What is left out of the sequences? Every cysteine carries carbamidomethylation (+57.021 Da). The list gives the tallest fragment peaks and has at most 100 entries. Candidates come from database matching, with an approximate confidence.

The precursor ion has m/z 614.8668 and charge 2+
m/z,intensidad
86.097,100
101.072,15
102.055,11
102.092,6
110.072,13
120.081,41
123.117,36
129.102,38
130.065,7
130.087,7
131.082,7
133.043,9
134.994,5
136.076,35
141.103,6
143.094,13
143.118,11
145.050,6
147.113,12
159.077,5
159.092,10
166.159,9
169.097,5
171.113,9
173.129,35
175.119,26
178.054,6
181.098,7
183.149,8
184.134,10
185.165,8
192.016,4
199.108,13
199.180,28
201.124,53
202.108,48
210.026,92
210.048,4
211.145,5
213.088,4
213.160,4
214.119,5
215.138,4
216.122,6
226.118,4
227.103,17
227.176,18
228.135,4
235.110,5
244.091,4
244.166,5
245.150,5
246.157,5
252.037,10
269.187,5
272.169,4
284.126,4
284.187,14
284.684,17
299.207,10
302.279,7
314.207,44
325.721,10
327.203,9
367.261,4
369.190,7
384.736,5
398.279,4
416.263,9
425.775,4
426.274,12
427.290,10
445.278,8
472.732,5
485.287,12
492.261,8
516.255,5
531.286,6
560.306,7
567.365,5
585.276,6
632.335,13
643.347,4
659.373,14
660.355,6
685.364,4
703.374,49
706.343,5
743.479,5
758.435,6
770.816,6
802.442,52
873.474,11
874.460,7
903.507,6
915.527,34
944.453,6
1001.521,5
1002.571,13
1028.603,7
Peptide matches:
  SLILVATDVAAR - near certain
Modified residues: none
Chemical formula: C54H97N15O17
Monoisotopic mass: 1227.7187 Da
Precursor error: +0.3 ppm
Matched intensity: 33%
Bonds covered: 9 of 11
Measured neutral mass: 1227.719 Da
Peaks accounted for:
ion	m/z
imm L/I	86.097
b2	201.124
y8	802.442
y7	703.374
b3	314.207
a2	173.129
y9	915.527
y1	175.119
y6	632.335
b4	427.290
y4	416.263
y10	1028.603
y5	531.286
y2	246.157
y7-H2O	685.364

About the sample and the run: Species of origin: Ectocarpus siliculosus. Experimental condition: strain: Ec32; material: histones from isolated nuclei; extract: acid-extracted histones, SDS-PAGE gel band, protease digest. Enzyme used for proteolysis: trypsin. Instrument = Q Exactive HF-X; fragmentation = HCD.